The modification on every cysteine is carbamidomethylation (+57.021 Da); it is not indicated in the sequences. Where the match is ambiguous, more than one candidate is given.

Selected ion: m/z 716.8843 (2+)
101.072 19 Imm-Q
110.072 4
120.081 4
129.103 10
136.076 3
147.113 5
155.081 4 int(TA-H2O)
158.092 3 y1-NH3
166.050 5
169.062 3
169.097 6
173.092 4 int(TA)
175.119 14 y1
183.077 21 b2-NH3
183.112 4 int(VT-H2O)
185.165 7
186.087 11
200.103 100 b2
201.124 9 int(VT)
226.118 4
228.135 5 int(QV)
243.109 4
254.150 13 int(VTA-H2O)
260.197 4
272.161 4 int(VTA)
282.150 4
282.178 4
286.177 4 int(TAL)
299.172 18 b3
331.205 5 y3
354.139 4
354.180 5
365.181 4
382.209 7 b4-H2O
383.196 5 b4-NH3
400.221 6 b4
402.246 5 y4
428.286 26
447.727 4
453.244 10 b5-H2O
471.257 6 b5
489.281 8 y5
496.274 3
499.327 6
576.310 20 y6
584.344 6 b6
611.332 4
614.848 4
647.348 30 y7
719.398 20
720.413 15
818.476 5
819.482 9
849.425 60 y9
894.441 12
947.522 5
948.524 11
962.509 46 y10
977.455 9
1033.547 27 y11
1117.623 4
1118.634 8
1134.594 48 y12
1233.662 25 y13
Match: AQVTALMAASSAGVR
Conf.: 0.99
Modifications: none; Mass error: +2.5 ppm; Explained intensity: 69%; Backbone bonds with an ion: 11 of 14; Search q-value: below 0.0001; From protein: Semialdehyde dehydrogenase family protein (MXAN_2560, Q1D994); Position in protein: 155-169; Taxon: Myxococcus xanthus; Measured neutral mass: 1431.754 Da

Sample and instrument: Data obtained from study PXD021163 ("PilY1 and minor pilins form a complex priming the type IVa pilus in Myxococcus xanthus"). The sample was taken from Myxococcus xanthus DK 1622. Proteolysis was carried out with trypsin. Source instrument: Q Exactive.